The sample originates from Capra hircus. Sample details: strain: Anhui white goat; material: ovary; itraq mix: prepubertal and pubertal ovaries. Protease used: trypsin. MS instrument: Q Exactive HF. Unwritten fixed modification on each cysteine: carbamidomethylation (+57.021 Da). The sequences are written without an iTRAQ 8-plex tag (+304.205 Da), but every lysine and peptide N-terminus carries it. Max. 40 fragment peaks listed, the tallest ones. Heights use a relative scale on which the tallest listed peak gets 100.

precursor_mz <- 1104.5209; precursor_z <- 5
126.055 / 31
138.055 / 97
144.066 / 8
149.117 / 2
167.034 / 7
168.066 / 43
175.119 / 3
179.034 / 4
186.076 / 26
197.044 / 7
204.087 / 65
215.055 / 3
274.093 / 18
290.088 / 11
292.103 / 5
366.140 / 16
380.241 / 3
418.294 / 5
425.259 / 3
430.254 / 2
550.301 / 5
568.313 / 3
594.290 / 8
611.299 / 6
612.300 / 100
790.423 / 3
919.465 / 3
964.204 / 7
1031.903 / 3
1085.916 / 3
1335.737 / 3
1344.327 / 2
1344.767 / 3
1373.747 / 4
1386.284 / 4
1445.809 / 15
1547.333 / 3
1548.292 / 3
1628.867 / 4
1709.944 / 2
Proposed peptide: IQEDEILLDKNITEHIR plus an N-glycan near 2831 Da; its composition is open - 90%
Measured neutral mass: 5517.568 Da
Peak annotations:
* 138.055 = HexNAc fragment
* 144.066 = HexNAc fragment
* 168.066 = HexNAc-2H2O
* 175.119 = y1
* 186.076 = HexNAc-H2O
* 204.087 = HexNAc
* 274.093 = NeuAc-H2O
* 292.103 = NeuAc
* 366.140 = HexHexNAc
* 418.294 = b1
* 425.259 = y3
* 790.423 = b4
* 919.465 = b5
* 964.204 = Y1^3
* 1031.903 = Y2^3
* 1085.916 = Y3^3
* 1373.747 = b9
* 1445.809 = Y1^2
* 1547.333 = Y2^2